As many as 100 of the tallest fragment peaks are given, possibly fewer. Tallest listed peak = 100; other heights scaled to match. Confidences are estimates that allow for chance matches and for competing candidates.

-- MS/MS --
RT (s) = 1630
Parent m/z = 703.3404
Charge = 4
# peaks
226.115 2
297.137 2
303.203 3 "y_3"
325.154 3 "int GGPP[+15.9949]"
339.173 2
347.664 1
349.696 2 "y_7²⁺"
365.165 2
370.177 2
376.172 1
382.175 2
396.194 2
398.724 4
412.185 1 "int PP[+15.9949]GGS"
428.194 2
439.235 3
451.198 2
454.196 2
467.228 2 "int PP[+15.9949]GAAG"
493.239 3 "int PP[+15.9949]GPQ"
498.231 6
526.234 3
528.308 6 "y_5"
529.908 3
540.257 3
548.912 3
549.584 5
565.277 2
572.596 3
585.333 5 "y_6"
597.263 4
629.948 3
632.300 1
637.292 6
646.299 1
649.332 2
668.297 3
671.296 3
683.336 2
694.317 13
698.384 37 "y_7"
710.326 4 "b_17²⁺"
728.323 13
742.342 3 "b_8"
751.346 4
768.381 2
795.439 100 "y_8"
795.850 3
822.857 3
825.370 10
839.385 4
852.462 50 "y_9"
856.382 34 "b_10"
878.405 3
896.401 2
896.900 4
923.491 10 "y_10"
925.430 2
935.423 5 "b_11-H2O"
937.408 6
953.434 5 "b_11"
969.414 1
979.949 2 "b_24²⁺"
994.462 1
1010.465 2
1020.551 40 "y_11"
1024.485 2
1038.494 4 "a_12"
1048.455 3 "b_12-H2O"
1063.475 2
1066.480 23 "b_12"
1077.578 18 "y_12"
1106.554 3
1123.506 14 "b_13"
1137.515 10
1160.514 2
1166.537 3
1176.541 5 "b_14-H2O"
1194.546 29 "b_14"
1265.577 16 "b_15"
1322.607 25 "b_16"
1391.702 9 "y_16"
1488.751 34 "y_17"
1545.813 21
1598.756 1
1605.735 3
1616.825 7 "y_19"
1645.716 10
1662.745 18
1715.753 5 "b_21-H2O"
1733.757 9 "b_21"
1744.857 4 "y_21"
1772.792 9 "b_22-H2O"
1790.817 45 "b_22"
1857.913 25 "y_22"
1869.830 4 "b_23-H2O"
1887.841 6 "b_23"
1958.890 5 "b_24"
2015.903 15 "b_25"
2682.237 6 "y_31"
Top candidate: GAP[+15.9949]GEKGEGGPP[+15.9949]GAAGPP[+15.9949]GGSGPAGPP[+15.9949]GPQGVK (tentative)
Observed mass: 2809.332 Da

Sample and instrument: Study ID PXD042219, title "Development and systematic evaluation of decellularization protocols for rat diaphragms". Sample from Rattus norvegicus. Proteins were digested with trypsin. Source instrument: impact II.